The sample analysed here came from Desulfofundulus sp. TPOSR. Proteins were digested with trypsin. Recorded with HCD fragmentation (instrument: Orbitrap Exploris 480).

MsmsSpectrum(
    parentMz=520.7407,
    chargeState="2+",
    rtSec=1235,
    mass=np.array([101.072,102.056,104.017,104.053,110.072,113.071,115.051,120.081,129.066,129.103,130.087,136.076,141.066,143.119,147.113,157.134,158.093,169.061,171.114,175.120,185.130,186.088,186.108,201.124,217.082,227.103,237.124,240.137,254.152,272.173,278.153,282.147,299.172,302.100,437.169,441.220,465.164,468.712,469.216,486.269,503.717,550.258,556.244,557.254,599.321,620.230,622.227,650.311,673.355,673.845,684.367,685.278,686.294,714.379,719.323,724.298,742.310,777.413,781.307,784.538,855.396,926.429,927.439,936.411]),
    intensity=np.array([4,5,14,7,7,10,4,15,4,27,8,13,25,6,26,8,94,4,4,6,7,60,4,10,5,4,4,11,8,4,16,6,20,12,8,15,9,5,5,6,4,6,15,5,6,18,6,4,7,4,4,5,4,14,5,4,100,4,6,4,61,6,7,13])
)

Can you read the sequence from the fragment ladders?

Precursor neutral mass is 1039.467 Da (m/z 520.7407, charge state 2+).

For the y series, read from the C-terminus and start from water plus a proton (19.018):
y1 147.113: +128.095 = K
y2 278.153: +131.040 = M
y3 441.220: +163.067 = Y
y4 556.244: +115.024 = D
y5 685.278: +129.034 = E
y6 742.310: +57.032 = G
y7 855.396: +113.086 = L/I
y8 926.429: +71.033 = A
End of the y ladder to MH+: 114.05 = N

b ions, from the N-terminus, starting at a proton (1.007):
b2 186.088: +185.081 = a gap, perhaps A + N, or G + Q
b3 299.172: +113.084 = L/I

For the matched peptide, NALGEDYMK, the calculated mass is 1039.464 Da. Caveat: nothing in these steps tells L from I.

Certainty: 0.99
Identified fragments:
  742.310 y6
  158.093 a2
  855.396 y7
  186.088 b2
  129.103 y1-H2O
  147.113 y1
  299.172 b3
  278.153 y2
  441.220 y3
  556.244 y4
  136.076 imm(Y)
  302.100 internal GED
  465.164 internal GEDY
  157.134 internal AL-CO
  130.087 y1-NH3
  104.053 imm(M)
  185.130 internal AL
  927.439 y8 isotope
  926.429 y8
  282.147 b3-NH3
  143.119 internal LG-CO
  685.278 y5
  102.056 imm(E)
  169.061 b2-NH3
  171.114 internal LG
  724.298 y6-H2O